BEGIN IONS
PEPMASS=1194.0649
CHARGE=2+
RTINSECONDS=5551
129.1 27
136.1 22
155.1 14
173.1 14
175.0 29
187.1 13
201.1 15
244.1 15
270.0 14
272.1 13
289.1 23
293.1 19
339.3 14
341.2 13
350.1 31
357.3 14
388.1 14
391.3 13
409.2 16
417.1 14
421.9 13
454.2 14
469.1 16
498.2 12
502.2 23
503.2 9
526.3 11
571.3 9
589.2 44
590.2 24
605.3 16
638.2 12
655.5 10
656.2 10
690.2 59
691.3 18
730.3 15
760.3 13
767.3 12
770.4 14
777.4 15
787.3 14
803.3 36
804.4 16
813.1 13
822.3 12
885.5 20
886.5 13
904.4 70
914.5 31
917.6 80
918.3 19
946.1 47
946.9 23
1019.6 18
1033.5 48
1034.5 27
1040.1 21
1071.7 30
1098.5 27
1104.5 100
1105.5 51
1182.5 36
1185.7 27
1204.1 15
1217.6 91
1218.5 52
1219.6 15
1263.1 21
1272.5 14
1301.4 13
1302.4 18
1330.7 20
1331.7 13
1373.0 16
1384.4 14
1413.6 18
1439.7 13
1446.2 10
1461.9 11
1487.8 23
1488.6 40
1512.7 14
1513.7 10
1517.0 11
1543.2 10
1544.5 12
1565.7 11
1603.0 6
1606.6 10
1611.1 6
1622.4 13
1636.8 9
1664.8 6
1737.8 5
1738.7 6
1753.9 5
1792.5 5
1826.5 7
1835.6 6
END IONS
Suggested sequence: not identified

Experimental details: The proteins underwent trypsin digestion. How were the spectra acquired? On Orbitrap Fusion, using HCD. Low-resolution MS/MS; allow 0.5 m/z on fragment masses.